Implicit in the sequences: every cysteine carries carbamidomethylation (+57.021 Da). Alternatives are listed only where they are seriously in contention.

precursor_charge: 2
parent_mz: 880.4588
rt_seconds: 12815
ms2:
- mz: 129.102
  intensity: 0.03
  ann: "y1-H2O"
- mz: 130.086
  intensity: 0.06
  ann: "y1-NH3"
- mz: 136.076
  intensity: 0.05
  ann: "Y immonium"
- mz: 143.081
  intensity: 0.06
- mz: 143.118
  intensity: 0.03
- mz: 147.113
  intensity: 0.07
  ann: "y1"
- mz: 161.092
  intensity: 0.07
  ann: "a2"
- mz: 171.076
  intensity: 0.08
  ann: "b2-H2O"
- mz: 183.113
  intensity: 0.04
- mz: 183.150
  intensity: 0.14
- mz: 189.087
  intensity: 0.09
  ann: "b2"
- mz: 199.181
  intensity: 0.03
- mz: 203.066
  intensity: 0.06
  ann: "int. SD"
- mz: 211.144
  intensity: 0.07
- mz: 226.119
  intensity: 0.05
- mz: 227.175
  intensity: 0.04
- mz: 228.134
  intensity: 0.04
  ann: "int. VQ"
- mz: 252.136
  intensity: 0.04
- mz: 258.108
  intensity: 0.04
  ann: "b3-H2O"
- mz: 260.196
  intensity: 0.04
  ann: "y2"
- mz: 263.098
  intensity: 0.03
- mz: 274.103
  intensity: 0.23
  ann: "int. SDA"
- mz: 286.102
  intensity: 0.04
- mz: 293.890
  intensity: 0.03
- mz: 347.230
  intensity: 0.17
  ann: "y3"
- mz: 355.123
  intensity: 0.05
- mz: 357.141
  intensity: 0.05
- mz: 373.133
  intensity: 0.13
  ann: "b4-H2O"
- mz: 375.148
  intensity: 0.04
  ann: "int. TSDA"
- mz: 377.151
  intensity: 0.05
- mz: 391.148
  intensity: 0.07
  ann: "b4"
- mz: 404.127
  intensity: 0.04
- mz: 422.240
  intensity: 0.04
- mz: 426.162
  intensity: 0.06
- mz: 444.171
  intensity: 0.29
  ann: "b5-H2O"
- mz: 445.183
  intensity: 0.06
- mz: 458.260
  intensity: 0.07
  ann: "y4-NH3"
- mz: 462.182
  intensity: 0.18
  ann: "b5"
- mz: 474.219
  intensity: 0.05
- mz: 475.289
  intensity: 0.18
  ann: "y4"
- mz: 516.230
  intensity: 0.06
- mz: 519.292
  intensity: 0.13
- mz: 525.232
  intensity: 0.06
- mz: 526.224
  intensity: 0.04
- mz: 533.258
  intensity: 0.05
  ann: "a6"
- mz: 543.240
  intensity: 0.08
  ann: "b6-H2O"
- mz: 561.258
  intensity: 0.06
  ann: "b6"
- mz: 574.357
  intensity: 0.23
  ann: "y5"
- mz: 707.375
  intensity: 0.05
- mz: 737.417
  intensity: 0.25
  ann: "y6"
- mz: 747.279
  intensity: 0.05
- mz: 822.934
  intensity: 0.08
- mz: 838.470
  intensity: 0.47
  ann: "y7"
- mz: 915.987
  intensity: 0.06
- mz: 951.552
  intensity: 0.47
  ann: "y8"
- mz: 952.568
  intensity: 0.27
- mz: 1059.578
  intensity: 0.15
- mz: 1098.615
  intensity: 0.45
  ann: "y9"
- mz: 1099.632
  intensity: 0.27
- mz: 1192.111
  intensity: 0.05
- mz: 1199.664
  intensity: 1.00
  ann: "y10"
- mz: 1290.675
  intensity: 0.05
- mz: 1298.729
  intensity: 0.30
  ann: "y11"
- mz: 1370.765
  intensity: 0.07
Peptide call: STSDAVTFITYVQSLK
Posterior probability: 0.99
Modifications: none
Formula: C79H126N18O27
Share of listed intensity explained: 69%
Bonds covered: 13 of 15

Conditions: Sampled organism(s): Homo sapiens. Nuclear extracts incubated with immobilised DNA baits; on-bead digestion, direct dimethyl labeling (forward/reverse swap) or label-free; nuclear proteomes by FASP with SAX fractionation and UPS2 spike-in; Q Exactive LC-MS/MS. Experimental condition: material: peripheral blood mononuclear cell nuclear extract; treatment: none (nuclear proteome); extract: nuclear extract, FASP digest; method: label-free, SAX fractionation; fraction: SAX pH 4. The peptide ions were fragmented by HCD.